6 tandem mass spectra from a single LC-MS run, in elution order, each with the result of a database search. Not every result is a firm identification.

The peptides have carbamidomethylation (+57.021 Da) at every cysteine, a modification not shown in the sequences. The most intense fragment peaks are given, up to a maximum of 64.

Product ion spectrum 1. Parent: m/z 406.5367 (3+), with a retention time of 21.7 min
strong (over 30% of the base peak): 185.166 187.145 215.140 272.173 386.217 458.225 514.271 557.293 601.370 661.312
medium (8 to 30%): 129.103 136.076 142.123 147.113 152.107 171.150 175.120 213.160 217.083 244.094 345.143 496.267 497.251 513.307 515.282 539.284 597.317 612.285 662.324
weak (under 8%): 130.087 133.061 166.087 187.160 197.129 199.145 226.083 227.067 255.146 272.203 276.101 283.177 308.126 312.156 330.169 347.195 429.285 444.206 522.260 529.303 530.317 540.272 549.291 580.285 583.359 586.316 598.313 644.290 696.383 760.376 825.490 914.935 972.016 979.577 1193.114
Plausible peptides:
* LTDQVM(ox)QNPR | 99%
Molecular formula: C49H84N16O18S; Precursor mass error: +1.0 ppm; Explained intensity: 61%; Bond coverage: 8 of 9; Precursor neutral mass: 1216.588 Da
Labelled peaks:
ion	m/z
y1	175.120
y2	272.173
y3	386.217
y4	514.271
y5	661.312
y6	760.376
b2	215.140
b3	330.169
b4	458.225
b5	557.293
y2-NH3	255.146
y4-H2O	496.267
y4-NH3	497.251
y5-CH4SO	597.317
y5-NH3	644.290
y6-CH4SO	696.383
b2-H2O	197.129
b3-H2O	312.156
b5-H2O	539.284
b5-NH3	540.272
a2	187.145
a5	529.303
int TD	217.083
int DQ	244.094
int M(ox)Q	276.101
int TDQ	345.143

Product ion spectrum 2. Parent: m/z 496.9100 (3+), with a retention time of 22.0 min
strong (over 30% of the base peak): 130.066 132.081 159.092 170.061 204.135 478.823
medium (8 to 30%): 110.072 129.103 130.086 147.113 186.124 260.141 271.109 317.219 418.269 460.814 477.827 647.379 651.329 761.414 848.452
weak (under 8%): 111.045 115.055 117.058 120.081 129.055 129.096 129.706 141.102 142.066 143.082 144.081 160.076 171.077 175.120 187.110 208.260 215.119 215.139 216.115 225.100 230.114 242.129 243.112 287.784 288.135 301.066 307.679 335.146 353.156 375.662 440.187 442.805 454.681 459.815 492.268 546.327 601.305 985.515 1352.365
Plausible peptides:
* WTSQ(deam)HSNTQTLGK | 75%
* WTSQHSNTQTLGK via the M+1 peak | 25%
A deamidated peptide is hard to tell from a heavier isotope of the unmodified one.
Precursor neutral mass: 1487.708 Da
Labelled peaks for the first candidate:
ion	m/z
y1	147.113
y2	204.135
y3	317.219
y4	418.269
y5	546.327
y6	647.379
y7	761.414
y8	848.452
y9	985.515
y11++	601.305
b2	288.135
y1-H2O	129.103
y1-NH3	130.086
y2-H2O	186.124
y2-NH3	187.110
a2	260.141
int TL	215.139
int HS	225.100
int TQ	230.114
imm. H	110.072
imm. W	159.092

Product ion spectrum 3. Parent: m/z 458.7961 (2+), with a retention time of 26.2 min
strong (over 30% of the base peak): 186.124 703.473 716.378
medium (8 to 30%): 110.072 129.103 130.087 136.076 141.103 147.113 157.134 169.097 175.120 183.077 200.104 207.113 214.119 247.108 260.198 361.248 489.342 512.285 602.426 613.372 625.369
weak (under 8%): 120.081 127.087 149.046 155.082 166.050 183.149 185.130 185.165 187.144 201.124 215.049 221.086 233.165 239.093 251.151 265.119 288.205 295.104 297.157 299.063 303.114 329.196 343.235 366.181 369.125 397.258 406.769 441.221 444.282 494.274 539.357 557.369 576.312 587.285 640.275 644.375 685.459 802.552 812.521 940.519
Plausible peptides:
* NVTLKTIK | 99%
Molecular formula: C41H77N11O12; Precursor mass error: +2.5 ppm; Explained intensity: 50%; Bond coverage: 6 of 7; Precursor neutral mass: 915.578 Da
Labelled peaks:
ion	m/z
y1	147.113
y2	260.198
y3	361.248
y4	489.342
y5	602.426
y6	703.473
b2	214.119
y1-H2O	129.103
y1-NH3	130.087
y3-H2O	343.235
y6-H2O	685.459
b3-H2O	297.157
a2	186.124
int VT	201.124
int TLKT	444.282

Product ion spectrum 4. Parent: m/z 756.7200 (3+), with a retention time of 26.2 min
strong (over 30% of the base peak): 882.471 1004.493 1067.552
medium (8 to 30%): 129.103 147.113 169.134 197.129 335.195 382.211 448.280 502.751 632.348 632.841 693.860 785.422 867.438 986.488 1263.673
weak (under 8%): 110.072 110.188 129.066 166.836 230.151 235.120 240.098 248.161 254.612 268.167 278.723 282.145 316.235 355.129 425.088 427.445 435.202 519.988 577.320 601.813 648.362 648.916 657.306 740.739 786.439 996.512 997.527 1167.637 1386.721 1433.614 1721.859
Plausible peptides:
* EQDQRPLHPVANPHAEISTK via the M+1 peak | 90%
Molecular formula: C97H155N31O32; Explained intensity: 80%; Bond coverage: 13 of 19; Precursor neutral mass: 2267.138 Da (M+1 peak)
Labelled peaks:
ion	m/z
y1	147.113
y2	248.161
y3	335.195
y4	448.280
y5	577.320
y6	648.362
y7	785.422
y8	882.471
y9	996.512
y10	1067.552
y12	1263.673
y12++	632.348
b5	657.306
b7	867.438
b8	1004.493
b8++	502.751
y1-H2O	129.103
y2-H2O	230.151
b2-H2O	240.098
b3-H2O	355.129
b8-H2O	986.488
int PV-CO	169.134
int PV	197.129
int HP	235.120
int PVA	268.167
int PVAN	382.211
int PHAE	435.202
imm. H	110.072

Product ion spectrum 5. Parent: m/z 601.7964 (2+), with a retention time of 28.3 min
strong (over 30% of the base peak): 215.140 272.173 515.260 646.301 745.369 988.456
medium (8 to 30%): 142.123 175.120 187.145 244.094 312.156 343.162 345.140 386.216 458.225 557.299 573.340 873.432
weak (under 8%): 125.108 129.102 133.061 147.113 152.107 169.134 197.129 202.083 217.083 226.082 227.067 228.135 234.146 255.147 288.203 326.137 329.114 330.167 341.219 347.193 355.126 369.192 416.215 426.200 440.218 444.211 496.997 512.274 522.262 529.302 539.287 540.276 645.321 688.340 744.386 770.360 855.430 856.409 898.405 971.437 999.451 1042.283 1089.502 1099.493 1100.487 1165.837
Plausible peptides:
* LTDQVMQ(deam)NPR | 98%
Molecular formula: C49H83N15O18S; Precursor mass error: +1.8 ppm; Explained intensity: 82%; Bond coverage: 9 of 9; Precursor neutral mass: 1201.578 Da
Labelled peaks:
ion	m/z
y1	175.120
y2	272.173
y3	386.216
y4	515.260
y5	646.301
y6	745.369
y7	873.432
y8	988.456
y9	1089.502
b2	215.140
b3	330.167
b4	458.225
b5	557.299
b6	688.340
y2-NH3	255.147
y3-NH3	369.192
y7-NH3	856.409
y8-NH3	971.437
b2-H2O	197.129
b3-H2O	312.156
b4-H2O	440.218
b5-H2O	539.287
a2	187.145
a5	529.302
int TD	217.083
int QV	228.135
int DQ	244.094
int DQV	343.162
int TDQ	345.140
int TDQV	444.211

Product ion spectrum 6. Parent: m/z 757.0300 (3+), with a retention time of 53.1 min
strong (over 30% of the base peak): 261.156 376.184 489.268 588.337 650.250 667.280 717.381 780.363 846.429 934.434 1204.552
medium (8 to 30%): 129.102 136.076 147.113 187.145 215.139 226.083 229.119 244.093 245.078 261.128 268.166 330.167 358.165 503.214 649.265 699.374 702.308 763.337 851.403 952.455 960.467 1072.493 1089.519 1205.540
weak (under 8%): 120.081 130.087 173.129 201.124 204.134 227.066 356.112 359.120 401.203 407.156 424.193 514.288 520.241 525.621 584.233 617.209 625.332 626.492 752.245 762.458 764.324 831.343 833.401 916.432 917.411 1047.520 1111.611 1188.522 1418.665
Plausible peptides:
* QDYLM(ox)LATLDENEEVIDGGK | 90%
Molecular formula: C96H153N23O38S; Precursor mass error: +9.4 ppm; Explained intensity: 88%; Bond coverage: 18 of 19; Precursor neutral mass: 2268.068 Da
Labelled peaks:
ion	m/z
y1	147.113
y2	204.134
y3	261.156
y4	376.184
y5	489.268
y6	588.337
y7	717.381
y8	846.429
y9	960.467
y10	1089.519
y11	1204.552
y13	1418.665
b2	244.093
b3	407.156
b4	520.241
b5	667.280
b6	780.363
b7	851.403
b8	952.455
y1-H2O	129.102
y1-NH3	130.087
y7-H2O	699.374
y10-NH3	1072.493
b2-H2O	226.083
b2-NH3	227.066
b4-NH3	503.214
b5-H2O	649.265
b5-NH3	650.250
b6-NH3	763.337
b7-H2O	833.401
b8-H2O	934.434
b9-H2O	1047.520
int TL-CO	187.145
int LD-CO	201.124
int TL	215.139
int LD	229.119
int DE	245.078
int LM(ox)	261.128
int TLD	330.167
int LDE	358.165
int DEN	359.120
int ATLD	401.203
int YLM(ox)	424.193
imm. Y	136.076

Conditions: The biological source of the sample is Homo sapiens. The proteins were cleaved with trypsin. The experiment used HCD for fragmentation.